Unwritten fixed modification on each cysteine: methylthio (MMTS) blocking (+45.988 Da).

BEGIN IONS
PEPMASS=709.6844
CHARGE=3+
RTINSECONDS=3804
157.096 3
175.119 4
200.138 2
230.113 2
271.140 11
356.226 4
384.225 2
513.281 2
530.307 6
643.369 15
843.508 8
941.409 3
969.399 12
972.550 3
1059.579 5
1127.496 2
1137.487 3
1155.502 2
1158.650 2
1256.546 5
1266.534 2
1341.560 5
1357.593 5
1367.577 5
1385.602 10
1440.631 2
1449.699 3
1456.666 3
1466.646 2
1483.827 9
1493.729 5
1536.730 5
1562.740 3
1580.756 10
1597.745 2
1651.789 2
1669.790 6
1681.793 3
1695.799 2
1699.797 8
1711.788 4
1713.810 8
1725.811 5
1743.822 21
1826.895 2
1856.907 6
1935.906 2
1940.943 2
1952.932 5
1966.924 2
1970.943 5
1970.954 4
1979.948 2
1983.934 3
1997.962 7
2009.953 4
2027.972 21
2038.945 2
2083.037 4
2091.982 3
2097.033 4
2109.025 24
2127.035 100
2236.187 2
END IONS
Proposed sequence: VGNIYSPAEVSETVINIQR + a calcium ion in place of two protons (+37.947 Da) (site open)
Confidence: 90%
Peaks accounted for: 157.10: b2, 175.12: y1, 271.14: b3, 384.23: b4, 513.28: y4-NH3, 530.31: y4, 843.51: y7, 941.41: a9, 969.40: b9, 972.55: y8, 1059.58: y9, 1137.49: b11-H2O, 1155.50: b11, 1158.65: y10, 1266.53: b12-H2O, 1357.59: a13, 1367.58: b13-H2O, 1385.60: b13, 1466.65: b14-H2O, 1493.73: y13, 1562.74: y14-H2O, 1580.76: y14, 1597.75: b15, 1711.79: b16, 1725.81: y15-H2O, 1743.82: y15, 1856.91: y16, 1935.91: b18-NH3, 1952.93: b18, 1970.95: y17, 2009.95: y18-H2O, 2027.97: y18, 2127.04: prec

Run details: Taxon: Acipenser baerii. Proteolysis: trypsin. Instrument for these spectra: Orbitrap Exploris 480.